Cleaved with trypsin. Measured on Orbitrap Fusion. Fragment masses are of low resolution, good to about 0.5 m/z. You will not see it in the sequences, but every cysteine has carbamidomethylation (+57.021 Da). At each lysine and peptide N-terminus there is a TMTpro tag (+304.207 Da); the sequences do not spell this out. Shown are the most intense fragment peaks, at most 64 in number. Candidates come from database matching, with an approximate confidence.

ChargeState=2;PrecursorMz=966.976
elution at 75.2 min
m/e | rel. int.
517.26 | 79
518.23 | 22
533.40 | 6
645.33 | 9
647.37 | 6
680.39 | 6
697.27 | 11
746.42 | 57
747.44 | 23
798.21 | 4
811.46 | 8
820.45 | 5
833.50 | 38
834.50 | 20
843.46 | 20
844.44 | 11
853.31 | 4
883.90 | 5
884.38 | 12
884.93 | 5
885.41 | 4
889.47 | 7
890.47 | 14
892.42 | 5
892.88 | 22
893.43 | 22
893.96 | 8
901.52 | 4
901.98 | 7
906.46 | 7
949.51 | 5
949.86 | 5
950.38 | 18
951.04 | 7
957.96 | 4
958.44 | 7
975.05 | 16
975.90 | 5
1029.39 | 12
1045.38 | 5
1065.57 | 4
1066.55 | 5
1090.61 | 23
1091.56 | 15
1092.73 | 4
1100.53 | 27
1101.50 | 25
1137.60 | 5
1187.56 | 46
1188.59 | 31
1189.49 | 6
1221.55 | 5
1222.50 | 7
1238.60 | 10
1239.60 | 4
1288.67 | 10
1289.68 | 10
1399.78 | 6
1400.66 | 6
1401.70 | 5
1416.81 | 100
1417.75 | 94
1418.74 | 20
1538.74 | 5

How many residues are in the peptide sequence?
Peptide length = 14 residues.

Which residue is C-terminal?
Leucine or isoleucine, L/I.

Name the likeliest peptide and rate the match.
EVNVSPCPTQPCQL, 99%

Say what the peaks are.
517.26 y4 | 518.23 y4 isotope | 533.40 b2 | 645.33 y5 | 647.37 b3 | 746.42 y6 | 747.44 y6 isotope | 833.50 b5 | 834.50 b5 isotope | 843.46 y7 | 844.44 y7 isotope | 1090.61 b7 | 1091.56 b7 isotope | 1100.53 y9 | 1187.56 y10 | 1188.59 y10 isotope | 1288.67 b9 | 1289.68 b9 isotope | 1399.78 b10-NH3 | 1416.81 b10 | 1417.75 b10 isotope

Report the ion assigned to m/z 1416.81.
The peak at m/z 1416.81 comes from b10, that is, the first 10 residues (EVNVSPCPTQ), charge 1+.

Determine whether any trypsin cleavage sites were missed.
Zero missed sites.

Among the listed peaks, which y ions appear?
y4, y5, y6, y7, y9 and y10.